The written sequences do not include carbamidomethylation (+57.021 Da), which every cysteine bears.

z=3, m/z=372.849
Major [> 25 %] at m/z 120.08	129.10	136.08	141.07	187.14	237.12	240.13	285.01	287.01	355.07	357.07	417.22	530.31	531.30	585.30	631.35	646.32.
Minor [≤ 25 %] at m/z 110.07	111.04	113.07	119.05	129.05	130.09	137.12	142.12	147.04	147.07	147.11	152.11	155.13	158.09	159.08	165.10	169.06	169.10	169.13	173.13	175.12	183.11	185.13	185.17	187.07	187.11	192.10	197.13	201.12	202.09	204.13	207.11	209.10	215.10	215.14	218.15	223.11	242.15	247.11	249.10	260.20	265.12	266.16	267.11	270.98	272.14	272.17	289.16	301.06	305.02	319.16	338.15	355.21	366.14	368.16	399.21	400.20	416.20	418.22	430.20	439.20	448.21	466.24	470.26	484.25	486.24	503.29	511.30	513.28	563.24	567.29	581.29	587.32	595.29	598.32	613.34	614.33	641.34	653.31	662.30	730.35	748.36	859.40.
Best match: EKYDPPDPR, 0.95
Molecular formula: C49H73N13O17
Explained intensity: 15%
Backbone bonds with an ion: 6 of 8
Source protein: CCR4-NOT transcription complex subunit 6-like (CNOT6L, Q96LI5)
Residues: 9-17
Taxon: Homo sapiens
Interpreted peaks:
y1 175.12
y2 272.17
y4 484.25
y5 581.29
y7 859.40
y7++ 430.20
b6 730.35
y1-NH3 158.09
y4-H2O 466.24
b2-H2O 240.13
immonium Y 136.08

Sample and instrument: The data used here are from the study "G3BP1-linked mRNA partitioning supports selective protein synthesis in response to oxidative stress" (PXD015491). The sample was taken from Homo sapiens. Sample conditions: strain: PC-3; material: cells; extract: streptavidin pull-down of APEX-biotinylated proteins; silac mix: light empty-vector APEX control and heavy APEX-G3BP1. The enzyme used for digestion was trypsin. Instrument = Orbitrap Fusion Lumos; fragmentation = HCD.